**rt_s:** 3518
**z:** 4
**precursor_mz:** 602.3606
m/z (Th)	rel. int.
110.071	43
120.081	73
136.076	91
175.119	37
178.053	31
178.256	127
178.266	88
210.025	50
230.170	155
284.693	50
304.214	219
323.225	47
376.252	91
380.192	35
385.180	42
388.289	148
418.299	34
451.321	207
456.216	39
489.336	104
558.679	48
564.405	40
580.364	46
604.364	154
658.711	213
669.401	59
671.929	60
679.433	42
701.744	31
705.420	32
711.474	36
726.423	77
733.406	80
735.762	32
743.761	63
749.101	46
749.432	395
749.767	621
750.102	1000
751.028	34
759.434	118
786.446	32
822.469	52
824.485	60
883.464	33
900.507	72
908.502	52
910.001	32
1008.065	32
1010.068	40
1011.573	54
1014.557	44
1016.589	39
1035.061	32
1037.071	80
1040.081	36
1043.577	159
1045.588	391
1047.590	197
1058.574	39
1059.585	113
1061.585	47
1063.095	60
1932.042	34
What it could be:
1) [+304.2071]-ALDEATK[+304.2071]YALDRK[+304.2071]	very high
Chemical formula: C89[13C]21H183N21[15N]6O31 | Calculated mass: 2405.4100 Da | Precursor error: +1.4 ppm | Share of listed intensity explained: 18% | Source protein: Medium-chain specific acyl-CoA dehydrogenase, mitochondrial (Acadm, P45952) | Observed mass: 2405.413 Da
Peak labels: 136.08 is Y immonium, 304.21 is y2 2+, 376.25 is b1, 451.32 is y1, 489.34 is b2, 558.68 is y9 3+, 604.36 is b3, 669.40 is b7 2+, 705.42 is y3-NH3, 733.41 is b4, 786.45 is b9 2+, 900.51 is b11 2+

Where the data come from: The biological material was derived from Mus musculus. Proteins were cut into peptides with trypsin. Acquired on Orbitrap Fusion Lumos with HCD.